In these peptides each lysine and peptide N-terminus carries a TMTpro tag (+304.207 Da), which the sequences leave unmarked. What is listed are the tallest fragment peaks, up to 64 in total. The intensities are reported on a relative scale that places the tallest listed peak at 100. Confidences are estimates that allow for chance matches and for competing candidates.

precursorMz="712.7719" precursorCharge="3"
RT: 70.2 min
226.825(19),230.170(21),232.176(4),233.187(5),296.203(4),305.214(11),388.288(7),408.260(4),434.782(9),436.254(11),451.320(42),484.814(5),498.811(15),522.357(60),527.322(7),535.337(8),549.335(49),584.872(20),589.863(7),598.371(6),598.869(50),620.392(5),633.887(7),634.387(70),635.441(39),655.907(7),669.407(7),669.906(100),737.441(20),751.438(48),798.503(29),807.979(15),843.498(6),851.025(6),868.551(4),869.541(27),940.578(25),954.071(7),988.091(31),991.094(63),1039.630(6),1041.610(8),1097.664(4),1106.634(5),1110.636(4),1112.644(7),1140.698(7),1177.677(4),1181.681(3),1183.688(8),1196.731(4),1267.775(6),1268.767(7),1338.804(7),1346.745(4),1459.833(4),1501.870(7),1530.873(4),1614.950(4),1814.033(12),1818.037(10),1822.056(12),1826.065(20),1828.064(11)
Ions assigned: 451.320 y1; 522.357 y2; 635.441 y3; 798.503 y4; 869.541 y5; 940.578 y6; 1140.698 y8; 851.025 y10++; 436.254 b1; 868.551 b2; 434.782 b2++; 498.811 b3++; 1097.664 b4; 549.335 b4++; 1196.731 b5; 598.869 b5++; 1267.775 b6; 634.387 b6++; 1338.804 b7; 669.906 b7++; 1501.870 b8; 751.438 b8++; 1614.950 b9; 807.979 b9++; 843.498 b10++; 589.863 b5-H2O++; 408.260 a1; 305.214 tag ion
Top candidate: MKQTVAAYIAK
Match probability: 99%
PTMs: only the fixed ones | Elemental formula: C79[13C]21H169N17[15N]6O24S | Monoisotopic mass: 2135.2958 Da | Precursor error: -0.9 ppm

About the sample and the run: The protease here was trypsin. Instrument used: Orbitrap Fusion Lumos.